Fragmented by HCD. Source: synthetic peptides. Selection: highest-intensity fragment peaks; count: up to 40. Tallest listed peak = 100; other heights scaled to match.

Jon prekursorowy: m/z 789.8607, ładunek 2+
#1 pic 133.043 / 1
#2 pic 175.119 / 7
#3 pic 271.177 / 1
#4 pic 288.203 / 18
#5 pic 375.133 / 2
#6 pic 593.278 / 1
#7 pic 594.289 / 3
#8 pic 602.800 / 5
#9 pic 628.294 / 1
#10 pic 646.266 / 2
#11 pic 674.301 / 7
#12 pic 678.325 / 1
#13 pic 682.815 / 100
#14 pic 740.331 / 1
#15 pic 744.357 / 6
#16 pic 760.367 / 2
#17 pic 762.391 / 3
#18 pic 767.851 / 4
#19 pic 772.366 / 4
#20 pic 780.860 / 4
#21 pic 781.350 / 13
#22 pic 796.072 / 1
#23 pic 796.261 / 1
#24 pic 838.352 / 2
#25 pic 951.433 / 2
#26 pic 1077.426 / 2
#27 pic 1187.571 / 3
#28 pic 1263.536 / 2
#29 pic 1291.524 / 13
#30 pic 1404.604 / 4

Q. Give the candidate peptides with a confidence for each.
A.
- VDC[Carbamidomethyl]PRLC[Carbamidomethyl]TC[Carbamidomethyl]EIR (prob. 99%)

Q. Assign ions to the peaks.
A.
- y1 +R, 175.12
- y2 +I, 288.20
- y5 +TC[Carbamidomethyl]E, 678.33
- y6 +C[Carbamidomethyl], 838.35
- y7 +L, 951.43
- y9++ +PR, 602.80
- y10++ +C[Carbamidomethyl], 682.82
- y11++ +D, 740.33
- b3 +VDC[Carbamidomethyl], 375.13
- b5 +PR, 628.29
- b10, 1291.52
- b10++, 646.27
- b11 +I, 1404.60
- y2-NH3, 271.18
- y9-NH3, 1187.57
- y9-NH3++, 594.29
- y10-NH3++, 674.30
- a10, 1263.54
- precursor-H2O++, 780.86
- precursor-NH3++, 781.35
- imm C(cam), 133.04

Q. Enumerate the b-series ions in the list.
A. b3, b5, b10 and b11.

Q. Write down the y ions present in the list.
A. y1, y2, y5, y6, y7, y9, y10 and y11.

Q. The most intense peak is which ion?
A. It is y10++ at m/z 682.815: the last 10 residues (CPRLCTCEIR), charge 2+.

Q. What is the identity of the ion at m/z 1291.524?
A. What appears at m/z 1291.524 is b10, namely the first 10 residues (VDCPRLCTCE), charge 1+.